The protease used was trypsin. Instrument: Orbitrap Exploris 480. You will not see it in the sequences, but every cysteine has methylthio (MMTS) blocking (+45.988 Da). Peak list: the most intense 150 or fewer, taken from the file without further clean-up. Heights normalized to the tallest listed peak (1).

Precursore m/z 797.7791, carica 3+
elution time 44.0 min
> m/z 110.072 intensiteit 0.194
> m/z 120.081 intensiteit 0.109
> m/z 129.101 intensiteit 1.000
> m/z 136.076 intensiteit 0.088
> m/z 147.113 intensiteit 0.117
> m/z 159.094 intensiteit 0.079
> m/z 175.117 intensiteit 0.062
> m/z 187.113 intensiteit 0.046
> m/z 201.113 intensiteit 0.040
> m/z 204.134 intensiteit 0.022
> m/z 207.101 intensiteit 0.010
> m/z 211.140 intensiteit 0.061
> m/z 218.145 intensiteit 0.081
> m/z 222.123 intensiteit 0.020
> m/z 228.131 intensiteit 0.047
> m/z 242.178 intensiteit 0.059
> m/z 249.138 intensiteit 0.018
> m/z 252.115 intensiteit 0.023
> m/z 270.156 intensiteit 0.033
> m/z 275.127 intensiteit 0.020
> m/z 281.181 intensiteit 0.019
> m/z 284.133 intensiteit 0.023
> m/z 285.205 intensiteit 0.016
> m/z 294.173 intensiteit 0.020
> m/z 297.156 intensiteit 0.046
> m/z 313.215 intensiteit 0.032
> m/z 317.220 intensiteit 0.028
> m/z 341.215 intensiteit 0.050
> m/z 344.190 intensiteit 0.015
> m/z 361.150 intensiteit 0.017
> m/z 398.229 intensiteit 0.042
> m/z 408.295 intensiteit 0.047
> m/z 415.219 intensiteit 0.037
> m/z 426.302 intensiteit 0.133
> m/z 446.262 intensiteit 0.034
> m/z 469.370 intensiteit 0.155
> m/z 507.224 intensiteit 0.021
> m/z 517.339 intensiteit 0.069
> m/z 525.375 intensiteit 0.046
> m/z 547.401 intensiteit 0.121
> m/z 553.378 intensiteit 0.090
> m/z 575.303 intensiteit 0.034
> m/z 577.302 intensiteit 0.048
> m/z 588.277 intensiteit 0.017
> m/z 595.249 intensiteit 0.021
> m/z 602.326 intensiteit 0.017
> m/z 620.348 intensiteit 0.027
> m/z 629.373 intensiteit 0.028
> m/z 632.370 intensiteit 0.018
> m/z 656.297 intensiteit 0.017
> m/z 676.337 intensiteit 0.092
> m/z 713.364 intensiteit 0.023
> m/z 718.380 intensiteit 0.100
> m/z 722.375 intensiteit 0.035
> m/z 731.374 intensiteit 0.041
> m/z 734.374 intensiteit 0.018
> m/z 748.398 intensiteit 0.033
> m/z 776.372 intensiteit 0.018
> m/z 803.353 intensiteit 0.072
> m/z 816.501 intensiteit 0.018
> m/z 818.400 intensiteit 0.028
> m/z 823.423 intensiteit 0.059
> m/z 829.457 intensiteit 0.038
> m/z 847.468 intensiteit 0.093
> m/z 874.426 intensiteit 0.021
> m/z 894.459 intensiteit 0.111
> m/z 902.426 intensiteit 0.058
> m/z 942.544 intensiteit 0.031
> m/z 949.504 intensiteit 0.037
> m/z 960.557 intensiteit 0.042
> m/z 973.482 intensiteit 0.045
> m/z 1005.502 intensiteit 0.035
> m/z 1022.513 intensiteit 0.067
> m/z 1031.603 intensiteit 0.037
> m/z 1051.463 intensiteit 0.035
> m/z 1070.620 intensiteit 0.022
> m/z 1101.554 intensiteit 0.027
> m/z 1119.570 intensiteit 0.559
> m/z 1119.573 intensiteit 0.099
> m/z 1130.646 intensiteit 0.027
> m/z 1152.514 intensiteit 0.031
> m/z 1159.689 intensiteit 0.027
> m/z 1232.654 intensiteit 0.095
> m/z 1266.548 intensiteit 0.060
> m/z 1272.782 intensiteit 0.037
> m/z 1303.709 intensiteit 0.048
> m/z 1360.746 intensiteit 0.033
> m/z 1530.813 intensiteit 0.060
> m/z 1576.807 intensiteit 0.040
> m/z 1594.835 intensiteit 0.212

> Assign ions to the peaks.
  147.11 y1 +K
  317.22 y3 +VA
  446.26 y4 +E
  575.30 y5 +E
  722.38 y6 +F
  823.42 y7 +T
  894.46 y8 +A
  1022.51 y9 +Q
  1119.57 y10 +P
  1232.65 y11 +L
  1360.75 y12 +K
  426.30 b4
  525.38 b5 +V
  816.50 b7 +QY
  1031.60 b9 +SQ
  1159.69 b10 +K
  1272.78 b11 +L
  129.10 y1-H2O
  1005.50 y9-NH3
  1101.55 y10-H2O
  408.30 b4-H2O
  297.16 internal-PQA
  507.22 internal-QYSQ
  120.08 Imm-F
  136.08 Imm-Y

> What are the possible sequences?
AIKLVQYSQKLPQATFEEVAK
Chance of being right: 0.99
Next best: none

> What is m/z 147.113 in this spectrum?
You are looking at y1 at m/z 147.113, which corresponds to the last residue (K), charge 1+.